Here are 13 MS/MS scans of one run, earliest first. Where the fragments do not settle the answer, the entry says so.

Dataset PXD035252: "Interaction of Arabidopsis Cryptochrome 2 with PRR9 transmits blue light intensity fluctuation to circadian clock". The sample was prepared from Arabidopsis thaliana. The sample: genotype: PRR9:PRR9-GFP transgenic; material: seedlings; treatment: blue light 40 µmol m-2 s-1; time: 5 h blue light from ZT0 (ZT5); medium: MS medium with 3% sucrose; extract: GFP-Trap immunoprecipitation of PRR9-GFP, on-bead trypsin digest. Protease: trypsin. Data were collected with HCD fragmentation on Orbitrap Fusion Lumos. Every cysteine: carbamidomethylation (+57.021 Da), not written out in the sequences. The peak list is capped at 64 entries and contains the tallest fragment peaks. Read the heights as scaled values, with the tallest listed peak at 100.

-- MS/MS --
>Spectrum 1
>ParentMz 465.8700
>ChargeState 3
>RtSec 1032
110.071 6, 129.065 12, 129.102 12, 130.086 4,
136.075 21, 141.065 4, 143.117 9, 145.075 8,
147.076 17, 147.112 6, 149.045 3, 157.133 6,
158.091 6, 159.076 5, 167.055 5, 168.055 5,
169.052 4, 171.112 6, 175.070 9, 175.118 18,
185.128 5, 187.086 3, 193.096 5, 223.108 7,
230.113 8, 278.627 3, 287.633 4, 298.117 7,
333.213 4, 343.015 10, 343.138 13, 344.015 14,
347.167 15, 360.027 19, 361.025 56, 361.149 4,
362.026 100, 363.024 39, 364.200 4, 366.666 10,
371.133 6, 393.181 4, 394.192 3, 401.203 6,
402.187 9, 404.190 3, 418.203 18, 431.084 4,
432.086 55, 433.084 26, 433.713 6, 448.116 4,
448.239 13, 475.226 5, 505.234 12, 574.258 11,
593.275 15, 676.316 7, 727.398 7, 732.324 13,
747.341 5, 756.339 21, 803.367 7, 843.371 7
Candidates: no reliable match

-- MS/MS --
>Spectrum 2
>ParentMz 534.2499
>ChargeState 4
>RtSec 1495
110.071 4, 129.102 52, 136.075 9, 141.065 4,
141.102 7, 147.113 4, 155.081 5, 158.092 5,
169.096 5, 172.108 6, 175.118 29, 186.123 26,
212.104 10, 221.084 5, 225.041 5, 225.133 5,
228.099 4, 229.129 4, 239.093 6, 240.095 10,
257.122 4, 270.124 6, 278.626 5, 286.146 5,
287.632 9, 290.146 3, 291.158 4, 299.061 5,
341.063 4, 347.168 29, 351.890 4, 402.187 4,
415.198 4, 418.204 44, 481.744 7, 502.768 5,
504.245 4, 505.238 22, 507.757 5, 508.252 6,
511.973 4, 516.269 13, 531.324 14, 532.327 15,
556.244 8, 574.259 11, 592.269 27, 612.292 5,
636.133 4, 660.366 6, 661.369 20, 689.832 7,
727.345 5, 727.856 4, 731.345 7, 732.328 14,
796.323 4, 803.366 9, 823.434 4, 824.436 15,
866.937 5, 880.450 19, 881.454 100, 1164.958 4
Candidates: not identified
Part of the spectrum fits: GKGYEGVVTR, charge 2, m/z 533.29; its peaks: y_1 (175.118); b_2 (186.123); y_5 (531.324); b_6 (592.269); y_6 (660.366); y_7 (823.434); y_8 (880.450)

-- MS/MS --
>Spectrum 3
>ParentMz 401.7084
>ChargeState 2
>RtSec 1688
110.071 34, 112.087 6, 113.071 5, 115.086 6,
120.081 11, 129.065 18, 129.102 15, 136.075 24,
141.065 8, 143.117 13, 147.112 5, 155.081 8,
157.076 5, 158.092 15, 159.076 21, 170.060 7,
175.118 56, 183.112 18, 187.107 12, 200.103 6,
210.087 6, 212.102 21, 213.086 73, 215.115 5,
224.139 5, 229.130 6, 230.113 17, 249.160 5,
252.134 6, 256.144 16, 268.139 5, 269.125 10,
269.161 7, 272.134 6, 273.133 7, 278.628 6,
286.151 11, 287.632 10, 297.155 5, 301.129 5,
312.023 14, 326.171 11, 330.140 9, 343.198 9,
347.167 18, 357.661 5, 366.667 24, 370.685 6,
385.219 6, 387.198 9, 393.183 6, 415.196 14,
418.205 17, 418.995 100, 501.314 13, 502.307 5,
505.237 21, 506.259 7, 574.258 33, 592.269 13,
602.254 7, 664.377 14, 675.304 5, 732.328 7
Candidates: not identified

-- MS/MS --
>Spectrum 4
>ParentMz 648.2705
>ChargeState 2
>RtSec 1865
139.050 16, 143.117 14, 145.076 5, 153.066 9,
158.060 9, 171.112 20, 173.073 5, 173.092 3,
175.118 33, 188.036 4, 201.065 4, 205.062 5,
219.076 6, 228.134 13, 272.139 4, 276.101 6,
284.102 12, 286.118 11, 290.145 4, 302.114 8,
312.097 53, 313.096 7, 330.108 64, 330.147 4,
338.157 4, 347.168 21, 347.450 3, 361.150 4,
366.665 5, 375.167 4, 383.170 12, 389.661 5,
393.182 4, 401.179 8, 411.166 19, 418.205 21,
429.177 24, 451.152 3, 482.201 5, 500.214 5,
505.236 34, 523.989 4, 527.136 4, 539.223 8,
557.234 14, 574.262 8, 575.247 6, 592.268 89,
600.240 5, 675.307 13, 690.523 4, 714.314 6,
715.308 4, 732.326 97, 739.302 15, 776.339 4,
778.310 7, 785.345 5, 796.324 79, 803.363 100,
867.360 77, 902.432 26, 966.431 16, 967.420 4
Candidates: unidentified

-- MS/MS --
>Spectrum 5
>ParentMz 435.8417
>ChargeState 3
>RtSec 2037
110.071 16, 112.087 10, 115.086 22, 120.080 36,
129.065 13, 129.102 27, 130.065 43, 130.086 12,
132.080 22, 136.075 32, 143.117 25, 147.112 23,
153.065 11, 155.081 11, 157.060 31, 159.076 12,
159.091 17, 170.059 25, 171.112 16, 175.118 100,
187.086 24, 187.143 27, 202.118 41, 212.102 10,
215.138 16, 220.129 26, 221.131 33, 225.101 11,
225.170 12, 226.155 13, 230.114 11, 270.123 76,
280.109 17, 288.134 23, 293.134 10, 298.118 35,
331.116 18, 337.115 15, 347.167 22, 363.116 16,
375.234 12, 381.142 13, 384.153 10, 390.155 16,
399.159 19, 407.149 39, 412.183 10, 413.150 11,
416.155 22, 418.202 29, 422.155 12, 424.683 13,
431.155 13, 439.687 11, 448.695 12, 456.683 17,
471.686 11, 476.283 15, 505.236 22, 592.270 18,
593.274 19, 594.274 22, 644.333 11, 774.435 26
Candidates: no confident match

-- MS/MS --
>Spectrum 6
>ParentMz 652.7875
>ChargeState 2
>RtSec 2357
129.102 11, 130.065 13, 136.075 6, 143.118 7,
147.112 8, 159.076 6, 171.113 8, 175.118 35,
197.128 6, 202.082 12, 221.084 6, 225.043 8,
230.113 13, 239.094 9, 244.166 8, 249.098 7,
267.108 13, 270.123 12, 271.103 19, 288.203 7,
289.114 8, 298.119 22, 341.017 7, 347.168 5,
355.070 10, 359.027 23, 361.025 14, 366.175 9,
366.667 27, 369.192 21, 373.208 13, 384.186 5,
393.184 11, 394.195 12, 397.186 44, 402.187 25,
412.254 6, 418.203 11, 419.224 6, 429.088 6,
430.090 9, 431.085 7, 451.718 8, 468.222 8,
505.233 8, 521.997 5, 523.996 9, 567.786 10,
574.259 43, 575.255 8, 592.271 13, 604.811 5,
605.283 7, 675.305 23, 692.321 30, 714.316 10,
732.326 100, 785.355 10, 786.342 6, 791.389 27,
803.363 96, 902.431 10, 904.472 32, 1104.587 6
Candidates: none found
Part of the spectrum fits: SNSILVSGESGAGK, charge 2, m/z 653.34; its peaks: y_1 (147.112); b_2 (202.082); b_3 (289.114); y_5 (419.224); y_8 (692.321); y_9 (791.389); y_10 (904.472); y_12 (1104.587)

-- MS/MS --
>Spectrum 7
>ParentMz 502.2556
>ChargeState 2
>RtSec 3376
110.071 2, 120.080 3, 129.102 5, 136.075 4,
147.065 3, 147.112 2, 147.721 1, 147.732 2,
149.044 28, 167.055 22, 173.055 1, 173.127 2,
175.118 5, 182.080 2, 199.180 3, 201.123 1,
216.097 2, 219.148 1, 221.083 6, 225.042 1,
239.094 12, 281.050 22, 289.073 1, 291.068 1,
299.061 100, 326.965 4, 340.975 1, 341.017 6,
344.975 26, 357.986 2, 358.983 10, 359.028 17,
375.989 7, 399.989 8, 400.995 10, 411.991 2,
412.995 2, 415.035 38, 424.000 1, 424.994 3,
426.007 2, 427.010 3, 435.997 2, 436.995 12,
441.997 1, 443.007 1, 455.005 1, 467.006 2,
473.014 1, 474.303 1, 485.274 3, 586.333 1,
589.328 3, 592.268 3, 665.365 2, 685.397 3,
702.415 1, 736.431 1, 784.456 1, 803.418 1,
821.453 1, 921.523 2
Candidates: {"DGEIDVSLR": "80%"}
Ion assignments: y_1 (175.118); y_5 (589.328); y_4 (474.303); y_6 (702.415); b_2 (173.055)

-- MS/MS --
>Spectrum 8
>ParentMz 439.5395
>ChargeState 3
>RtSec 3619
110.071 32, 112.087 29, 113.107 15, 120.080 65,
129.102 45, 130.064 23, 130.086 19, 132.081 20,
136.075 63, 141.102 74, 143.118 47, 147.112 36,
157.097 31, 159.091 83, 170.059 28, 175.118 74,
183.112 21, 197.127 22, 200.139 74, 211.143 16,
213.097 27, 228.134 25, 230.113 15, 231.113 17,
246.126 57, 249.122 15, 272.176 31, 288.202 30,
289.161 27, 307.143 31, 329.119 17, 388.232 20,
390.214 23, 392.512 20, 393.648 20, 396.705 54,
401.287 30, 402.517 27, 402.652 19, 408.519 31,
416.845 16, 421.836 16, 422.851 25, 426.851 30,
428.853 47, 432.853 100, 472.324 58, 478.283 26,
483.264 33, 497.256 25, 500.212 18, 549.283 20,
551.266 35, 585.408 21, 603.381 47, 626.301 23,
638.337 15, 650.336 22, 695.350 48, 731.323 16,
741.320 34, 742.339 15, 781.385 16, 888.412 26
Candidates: {"IWEFDEAHNR": "80%"}
Ion assignments: imm(W) (159.091); y_1 (175.118); imm(F) (120.080); y_6 (741.320); imm(H) (110.071); a_2 (272.176); imm(R-NH3) (112.087); y_2 (289.161); y_4 (497.256); y_5 (626.301); y_8-H2O 2+ (500.212)

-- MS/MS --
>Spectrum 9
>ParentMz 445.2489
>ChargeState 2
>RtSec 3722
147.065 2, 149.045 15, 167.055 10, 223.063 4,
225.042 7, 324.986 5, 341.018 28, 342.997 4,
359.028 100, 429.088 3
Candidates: {"SINVPFGR": "40%"}
Ion assignments: none made

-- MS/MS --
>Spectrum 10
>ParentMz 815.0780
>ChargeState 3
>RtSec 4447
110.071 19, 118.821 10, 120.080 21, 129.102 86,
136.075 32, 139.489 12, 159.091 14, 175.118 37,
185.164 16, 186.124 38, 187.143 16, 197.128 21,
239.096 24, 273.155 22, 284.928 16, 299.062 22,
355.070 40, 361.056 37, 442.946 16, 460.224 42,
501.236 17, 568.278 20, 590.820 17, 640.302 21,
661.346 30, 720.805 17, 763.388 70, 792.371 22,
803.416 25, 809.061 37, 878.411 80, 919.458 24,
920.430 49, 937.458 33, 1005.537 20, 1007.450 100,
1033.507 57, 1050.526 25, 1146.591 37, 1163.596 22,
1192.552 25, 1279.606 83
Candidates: none found

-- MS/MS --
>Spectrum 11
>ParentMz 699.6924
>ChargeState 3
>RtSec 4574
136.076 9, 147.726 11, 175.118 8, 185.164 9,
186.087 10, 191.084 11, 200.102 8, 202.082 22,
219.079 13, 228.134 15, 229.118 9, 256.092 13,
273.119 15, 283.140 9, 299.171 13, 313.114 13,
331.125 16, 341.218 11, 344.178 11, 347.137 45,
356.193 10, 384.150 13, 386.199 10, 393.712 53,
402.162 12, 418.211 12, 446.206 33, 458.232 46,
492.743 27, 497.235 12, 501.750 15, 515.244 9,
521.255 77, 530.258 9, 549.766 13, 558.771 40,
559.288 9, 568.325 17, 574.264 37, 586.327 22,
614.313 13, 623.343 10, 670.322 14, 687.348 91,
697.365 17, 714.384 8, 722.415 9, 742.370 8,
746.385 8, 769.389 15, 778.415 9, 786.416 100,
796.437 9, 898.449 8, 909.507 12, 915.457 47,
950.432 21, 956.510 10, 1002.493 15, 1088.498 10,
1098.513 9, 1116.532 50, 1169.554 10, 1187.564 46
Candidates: no peptide assigned

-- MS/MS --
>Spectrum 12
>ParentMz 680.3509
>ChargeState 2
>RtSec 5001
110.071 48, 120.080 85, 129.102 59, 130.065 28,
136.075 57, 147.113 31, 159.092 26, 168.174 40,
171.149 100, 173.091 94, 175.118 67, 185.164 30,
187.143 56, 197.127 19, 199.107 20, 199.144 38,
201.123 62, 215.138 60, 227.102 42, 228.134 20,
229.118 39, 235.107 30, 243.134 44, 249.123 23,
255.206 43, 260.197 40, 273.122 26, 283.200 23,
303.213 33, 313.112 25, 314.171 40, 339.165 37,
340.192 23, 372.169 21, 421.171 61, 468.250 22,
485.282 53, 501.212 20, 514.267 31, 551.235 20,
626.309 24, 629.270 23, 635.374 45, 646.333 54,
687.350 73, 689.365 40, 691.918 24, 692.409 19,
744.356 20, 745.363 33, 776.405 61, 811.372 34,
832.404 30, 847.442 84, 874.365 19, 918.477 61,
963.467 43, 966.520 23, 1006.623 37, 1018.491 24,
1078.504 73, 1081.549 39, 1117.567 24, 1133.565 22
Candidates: {"IEVWWPMDKR": "80%"}
Ion assignments: y_1 (175.118); a_2 (215.138); y_5 (646.333); b_2 (243.134); y_2 (303.213); y_6 (832.404); imm(W) (159.092); y_8 (1117.567); y_7 (1018.491)

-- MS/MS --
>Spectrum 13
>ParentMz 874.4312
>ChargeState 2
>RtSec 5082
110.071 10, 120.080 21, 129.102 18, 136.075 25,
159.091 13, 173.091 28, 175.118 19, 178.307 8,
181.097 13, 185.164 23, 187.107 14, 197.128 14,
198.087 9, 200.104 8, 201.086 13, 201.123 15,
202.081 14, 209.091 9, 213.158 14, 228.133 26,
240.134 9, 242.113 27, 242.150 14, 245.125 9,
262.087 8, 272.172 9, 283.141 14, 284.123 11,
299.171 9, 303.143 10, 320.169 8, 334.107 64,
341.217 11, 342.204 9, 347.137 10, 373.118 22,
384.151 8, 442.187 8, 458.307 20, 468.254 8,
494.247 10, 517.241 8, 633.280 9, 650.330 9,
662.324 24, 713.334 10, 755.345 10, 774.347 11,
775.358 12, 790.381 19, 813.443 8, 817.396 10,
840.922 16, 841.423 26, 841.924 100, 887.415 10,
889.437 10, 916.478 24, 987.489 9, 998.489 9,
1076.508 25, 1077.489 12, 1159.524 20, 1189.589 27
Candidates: {"DSVGTVLCVDEDGILR": "90%"}
Ion assignments: y_10 (1189.589); y_9 (1076.508); y_8 (916.478); y_4 (458.307); y_1 (175.118); b_3-H2O (284.123); y_7 (817.396); b_5-H2O (442.187)